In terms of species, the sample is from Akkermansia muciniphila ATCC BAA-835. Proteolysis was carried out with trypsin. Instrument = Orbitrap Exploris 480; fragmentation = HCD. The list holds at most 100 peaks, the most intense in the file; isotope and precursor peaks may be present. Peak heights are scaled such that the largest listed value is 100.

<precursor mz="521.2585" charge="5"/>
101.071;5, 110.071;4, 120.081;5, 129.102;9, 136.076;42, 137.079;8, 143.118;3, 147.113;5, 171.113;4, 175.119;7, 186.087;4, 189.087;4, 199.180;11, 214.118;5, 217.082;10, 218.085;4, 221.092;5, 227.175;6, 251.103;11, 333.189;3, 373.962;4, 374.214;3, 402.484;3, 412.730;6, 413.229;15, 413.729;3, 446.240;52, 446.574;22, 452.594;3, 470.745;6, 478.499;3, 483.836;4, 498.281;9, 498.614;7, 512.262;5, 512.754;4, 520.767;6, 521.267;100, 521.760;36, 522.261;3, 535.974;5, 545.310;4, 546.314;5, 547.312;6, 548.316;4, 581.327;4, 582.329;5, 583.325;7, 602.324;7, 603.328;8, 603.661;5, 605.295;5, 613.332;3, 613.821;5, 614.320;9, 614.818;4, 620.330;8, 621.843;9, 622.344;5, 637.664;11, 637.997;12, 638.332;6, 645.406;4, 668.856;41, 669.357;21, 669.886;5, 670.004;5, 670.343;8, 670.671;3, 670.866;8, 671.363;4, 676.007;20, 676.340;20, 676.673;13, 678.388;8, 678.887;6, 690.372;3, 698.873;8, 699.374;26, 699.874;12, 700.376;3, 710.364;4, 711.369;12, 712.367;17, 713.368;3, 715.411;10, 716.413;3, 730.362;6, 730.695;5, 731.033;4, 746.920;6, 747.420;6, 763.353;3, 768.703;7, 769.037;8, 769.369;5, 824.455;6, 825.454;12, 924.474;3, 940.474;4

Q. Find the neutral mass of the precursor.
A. In daltons, 2601.256, from (m/z − 1.00728) × 5.

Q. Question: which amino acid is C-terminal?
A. Arginine, symbol R.

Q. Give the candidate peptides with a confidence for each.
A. LGQDYDCSDIHLAVNSRPTWRR
Conf.: near certain

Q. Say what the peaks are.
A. y1 +R 175.119; y10(2+) 621.843; y11(2+) +L 678.388; y11(3+) 452.594; y12(2+) +H 746.920; y12(3+) 498.281; y13(3+) +I 535.974; y15(3+) +SD 603.328; y16(3+) +C 637.664; y17(3+) +D 676.007; y18(3+) +Y 730.362; y19(3+) +D 768.703; b2 +LG 171.113; y10-NH3(2+) 613.332; a2 143.118; Q immonium 101.071; H immonium 110.071; Y immonium 136.076; Y immonium+i 137.079; y12(3+)+i 498.614; y15(3+)+i 603.661; y10(2+)+i 622.344; y16(3+)+i 637.997; y16(3+)+2i 638.332; y17(3+)+i 676.340; y17(3+)+2i 676.673; y11(2+)+i 678.887; y18(3+)+i 730.695; y18(3+)+2i 731.033; y12(2+)+i 747.420; y19(3+)+i 769.037; y19(3+)+2i 769.369

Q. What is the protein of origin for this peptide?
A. Twitching motility protein (Amuc_0165, B2ULW5), residues 15 to 36.